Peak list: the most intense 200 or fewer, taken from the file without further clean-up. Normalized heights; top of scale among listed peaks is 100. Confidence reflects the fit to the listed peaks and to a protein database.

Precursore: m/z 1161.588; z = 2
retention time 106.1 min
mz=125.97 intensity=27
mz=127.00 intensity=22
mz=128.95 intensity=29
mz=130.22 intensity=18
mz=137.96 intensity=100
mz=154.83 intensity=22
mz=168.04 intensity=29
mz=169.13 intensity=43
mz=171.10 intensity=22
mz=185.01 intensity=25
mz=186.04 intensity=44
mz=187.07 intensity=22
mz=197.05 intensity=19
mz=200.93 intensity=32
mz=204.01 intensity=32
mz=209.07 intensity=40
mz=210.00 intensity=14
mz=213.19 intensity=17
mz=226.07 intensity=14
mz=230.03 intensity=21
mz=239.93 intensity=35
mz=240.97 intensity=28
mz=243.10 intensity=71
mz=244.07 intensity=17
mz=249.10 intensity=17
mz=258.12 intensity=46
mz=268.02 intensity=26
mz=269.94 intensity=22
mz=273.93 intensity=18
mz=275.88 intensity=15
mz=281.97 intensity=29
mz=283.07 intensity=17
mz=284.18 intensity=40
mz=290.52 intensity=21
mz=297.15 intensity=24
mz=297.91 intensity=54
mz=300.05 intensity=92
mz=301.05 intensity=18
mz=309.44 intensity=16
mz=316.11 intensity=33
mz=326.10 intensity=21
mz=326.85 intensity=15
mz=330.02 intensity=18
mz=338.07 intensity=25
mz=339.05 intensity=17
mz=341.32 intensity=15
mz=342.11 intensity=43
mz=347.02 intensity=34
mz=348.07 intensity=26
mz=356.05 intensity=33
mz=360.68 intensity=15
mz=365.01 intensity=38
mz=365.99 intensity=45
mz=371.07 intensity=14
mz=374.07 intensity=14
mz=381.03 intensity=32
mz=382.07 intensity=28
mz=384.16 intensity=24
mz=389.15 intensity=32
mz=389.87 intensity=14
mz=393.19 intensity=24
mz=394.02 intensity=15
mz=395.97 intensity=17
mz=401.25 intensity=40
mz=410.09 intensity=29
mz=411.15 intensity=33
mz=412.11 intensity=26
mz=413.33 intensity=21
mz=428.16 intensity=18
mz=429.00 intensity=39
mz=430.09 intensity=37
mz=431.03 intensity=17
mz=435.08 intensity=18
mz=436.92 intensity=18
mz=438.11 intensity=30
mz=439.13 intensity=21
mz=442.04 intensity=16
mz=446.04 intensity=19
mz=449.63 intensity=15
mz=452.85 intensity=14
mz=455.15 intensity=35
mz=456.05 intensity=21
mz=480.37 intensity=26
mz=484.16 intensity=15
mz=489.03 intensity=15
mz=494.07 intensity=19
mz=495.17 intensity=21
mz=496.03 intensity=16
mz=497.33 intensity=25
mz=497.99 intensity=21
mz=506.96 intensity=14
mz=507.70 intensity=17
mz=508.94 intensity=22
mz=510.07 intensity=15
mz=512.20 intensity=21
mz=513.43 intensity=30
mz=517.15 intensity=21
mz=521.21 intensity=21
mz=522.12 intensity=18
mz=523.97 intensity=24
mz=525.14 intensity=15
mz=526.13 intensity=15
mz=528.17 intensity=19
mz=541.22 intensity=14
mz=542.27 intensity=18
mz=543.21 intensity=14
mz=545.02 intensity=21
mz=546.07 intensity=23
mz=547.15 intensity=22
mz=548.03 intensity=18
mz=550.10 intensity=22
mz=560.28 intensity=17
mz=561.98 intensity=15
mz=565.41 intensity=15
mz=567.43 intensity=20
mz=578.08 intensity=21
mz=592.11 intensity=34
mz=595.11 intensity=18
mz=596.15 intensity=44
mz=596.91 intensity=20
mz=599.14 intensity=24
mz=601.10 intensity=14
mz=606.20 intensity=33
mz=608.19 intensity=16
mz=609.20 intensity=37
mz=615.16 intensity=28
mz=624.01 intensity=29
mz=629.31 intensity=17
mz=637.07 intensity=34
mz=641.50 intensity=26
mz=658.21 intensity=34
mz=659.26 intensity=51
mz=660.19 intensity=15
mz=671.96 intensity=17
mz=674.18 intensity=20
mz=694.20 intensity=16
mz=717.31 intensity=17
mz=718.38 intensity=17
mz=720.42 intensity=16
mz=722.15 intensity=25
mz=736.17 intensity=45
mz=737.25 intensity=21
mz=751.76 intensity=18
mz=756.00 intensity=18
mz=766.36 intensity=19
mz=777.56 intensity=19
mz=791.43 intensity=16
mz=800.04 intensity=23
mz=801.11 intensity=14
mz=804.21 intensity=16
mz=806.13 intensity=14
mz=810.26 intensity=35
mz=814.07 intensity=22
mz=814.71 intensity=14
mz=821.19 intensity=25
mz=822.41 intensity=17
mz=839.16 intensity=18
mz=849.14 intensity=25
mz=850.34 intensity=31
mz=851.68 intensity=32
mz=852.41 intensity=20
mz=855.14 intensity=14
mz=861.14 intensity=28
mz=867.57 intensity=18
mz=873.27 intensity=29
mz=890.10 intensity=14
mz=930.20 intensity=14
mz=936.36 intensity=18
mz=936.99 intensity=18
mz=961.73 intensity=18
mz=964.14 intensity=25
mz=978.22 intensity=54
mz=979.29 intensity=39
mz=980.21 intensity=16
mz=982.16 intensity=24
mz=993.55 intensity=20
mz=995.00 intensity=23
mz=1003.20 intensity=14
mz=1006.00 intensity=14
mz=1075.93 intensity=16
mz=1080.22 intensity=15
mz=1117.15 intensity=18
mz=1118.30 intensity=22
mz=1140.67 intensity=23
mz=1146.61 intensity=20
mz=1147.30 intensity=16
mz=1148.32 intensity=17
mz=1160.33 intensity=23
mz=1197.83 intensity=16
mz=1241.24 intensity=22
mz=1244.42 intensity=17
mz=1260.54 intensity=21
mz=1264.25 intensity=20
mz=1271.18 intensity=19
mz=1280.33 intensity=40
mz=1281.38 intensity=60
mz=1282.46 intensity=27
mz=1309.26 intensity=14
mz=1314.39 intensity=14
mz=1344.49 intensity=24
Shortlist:
1. LEGELVAHEPAIQNVLDM(ox)AEK (99%)
PTMs: oxidation on M18 | Molecular formula: C100H164N26O35S | Monoisotopic mass: 2321.1573 Da | Cleavages seen: 7 of 20 | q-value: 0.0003 | Protein match: Spectrin alpha chain, erythrocytic 1 (SPTA1, P02549) | Residues: 1758-1778 | Measured neutral mass: 2321.161 Da
Ions assigned: 243.10 b2, 300.05 b3, 347.02 y3, 411.15 b4-H2O, 429.00 b4, 494.07 y4, 542.27 b5, 609.20 y5

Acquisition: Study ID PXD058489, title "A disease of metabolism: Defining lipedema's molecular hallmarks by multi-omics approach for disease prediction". The sample is from Homo sapiens. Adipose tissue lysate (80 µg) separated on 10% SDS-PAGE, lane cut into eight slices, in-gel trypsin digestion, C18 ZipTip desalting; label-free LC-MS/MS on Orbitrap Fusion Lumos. Recorded for this sample: run type: fraction series; material: subcutaneous adipose tissue; fraction: gel slice 1. Protease for the digest: trypsin. For these measurements the instrument was Orbitrap Fusion Lumos. The fragment scans are low resolution (about ±0.5 m/z).